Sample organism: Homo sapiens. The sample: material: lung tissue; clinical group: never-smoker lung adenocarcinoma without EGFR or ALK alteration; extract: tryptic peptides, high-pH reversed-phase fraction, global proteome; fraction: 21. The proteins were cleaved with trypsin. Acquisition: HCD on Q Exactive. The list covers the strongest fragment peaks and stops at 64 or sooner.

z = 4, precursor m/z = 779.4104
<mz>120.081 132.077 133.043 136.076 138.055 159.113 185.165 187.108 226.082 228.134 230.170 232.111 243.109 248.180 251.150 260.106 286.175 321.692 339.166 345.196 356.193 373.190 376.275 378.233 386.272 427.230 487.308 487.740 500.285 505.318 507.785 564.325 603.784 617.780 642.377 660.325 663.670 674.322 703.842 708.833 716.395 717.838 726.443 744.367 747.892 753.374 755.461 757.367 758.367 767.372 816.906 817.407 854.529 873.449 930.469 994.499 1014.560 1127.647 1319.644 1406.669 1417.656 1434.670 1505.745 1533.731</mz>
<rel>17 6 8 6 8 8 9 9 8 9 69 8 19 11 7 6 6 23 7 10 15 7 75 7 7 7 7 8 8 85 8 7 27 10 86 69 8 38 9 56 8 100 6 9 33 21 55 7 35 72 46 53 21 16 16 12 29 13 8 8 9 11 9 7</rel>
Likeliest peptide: [TMT6plex]-RMPC[Carbamidomethyl]AED[Dehydrated]YLSVVLNQLC[Carbamidomethyl]VLHEK[TMT6plex] [85%]
Modifications: a TMT 6/10/11-plex tag on the N-terminus, carbamidomethylation on C4, dehydration on D7, carbamidomethylation on C17 and a TMT 6/10/11-plex tag on K22
Elemental formula: C131[13C]8H226N34[15N]2O38S3
Matched intensity: 79%
Cleavages seen: 16 of 21
Neutral mass: 3113.612 Da
Residues whose order the peaks leave open: M2-E6, D7-Y8
Interpreted peaks: {"y1": 376.275, "y2": 505.318, "y3": 642.377, "y3++": 321.692, "y4": 755.461, "y4++": 378.233, "y5": 854.529, "y6": 1014.560, "y6++": 507.785, "y7": 1127.647, "y7++": 564.325, "b1": 386.272, "b6++": 487.740, "b8++": 617.780, "b9++": 674.322, "b10": 1434.670, "b10++": 717.838, "b11": 1533.731, "b11++": 767.372, "b12++": 816.906, "b13++": 873.449, "b14++": 930.469, "b15++": 994.499, "y2-H2O": 487.308, "b2-NH3": 500.285, "b4-NH3": 757.367, "b10-H2O++": 708.833, "b11-H2O++": 758.367, "a10": 1406.669, "a11": 1505.745, "int. SV-CO": 159.113, "int. SV": 187.108, "int. LN": 228.134, "int. C[Carbamidomethyl]V-CO": 232.111, "int. NQ": 243.109, "int. LH": 251.150, "int. C[Carbamidomethyl]V": 260.106, "int. SVV": 286.175, "int. LNQ": 356.193, "int. LC[Carbamidomethyl]V": 373.190, "imm. C(cam)": 133.043, "imm. Y": 136.076, "intact tag": 230.170, "b12++ isotope": 817.407}